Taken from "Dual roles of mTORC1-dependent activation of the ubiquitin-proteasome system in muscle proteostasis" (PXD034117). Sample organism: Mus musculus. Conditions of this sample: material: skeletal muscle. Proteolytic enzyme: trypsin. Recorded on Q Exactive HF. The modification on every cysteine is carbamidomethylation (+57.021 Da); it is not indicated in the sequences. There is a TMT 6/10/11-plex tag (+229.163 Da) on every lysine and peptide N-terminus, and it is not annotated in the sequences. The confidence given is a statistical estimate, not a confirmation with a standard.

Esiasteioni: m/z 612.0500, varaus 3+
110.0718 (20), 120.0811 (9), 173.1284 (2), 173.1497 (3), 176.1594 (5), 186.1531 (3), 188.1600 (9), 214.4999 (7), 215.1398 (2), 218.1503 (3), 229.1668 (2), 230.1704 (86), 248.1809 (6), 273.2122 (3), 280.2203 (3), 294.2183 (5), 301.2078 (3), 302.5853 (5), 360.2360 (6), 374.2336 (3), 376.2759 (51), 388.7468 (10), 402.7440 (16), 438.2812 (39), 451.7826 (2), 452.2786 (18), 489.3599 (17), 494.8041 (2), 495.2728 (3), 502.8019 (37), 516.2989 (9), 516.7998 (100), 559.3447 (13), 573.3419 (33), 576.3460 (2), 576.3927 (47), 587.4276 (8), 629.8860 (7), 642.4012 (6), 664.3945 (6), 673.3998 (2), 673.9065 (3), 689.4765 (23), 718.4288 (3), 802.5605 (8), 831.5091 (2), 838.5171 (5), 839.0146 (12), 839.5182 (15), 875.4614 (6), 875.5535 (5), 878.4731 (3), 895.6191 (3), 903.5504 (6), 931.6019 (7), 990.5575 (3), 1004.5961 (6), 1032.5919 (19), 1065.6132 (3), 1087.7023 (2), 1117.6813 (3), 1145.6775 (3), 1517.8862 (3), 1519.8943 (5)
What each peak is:
| m/z | ion |
|---|---|
| 516.7998 | b5++ |
| 230.1704 | whole tag |
| 376.2759 | y1 |
| 576.3927 | y3 |
| 573.3419 | b6++ |
| 689.4765 | y4 |
| 1032.5919 | b5 |
| 452.2786 | b4++ |
| 489.3599 | y2 |
| 402.7440 | b3++ |
| 802.5605 | y5 |
| 587.4276 | b1 |
| 629.8860 | b7++ |
| 931.6019 | y6 |
| 1004.5961 | a5 |
| 664.3945 | b8-H2O++ |
| 903.5504 | b4 |
| 875.5535 | a4 |
| 294.2183 | b1++ |
| 673.9065 | b8++ M+1 |
| 374.2336 | b2++ |
| 1117.6813 | a6 |
| 1145.6775 | b6 |
| 673.3998 | b8++ |
| 1087.7023 | y8 |
Match: KCGVEIISLK
Conf.: 0.90
Other candidates: none
Theoretical neutral mass: 1833.1366 Da
Error: -4.6 ppm
Matched intensity: 63%
Cleavages seen: 9 of 9
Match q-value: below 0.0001
Taxon: Mus musculus
Measured neutral mass: 1833.128 Da
Order taken from the database: none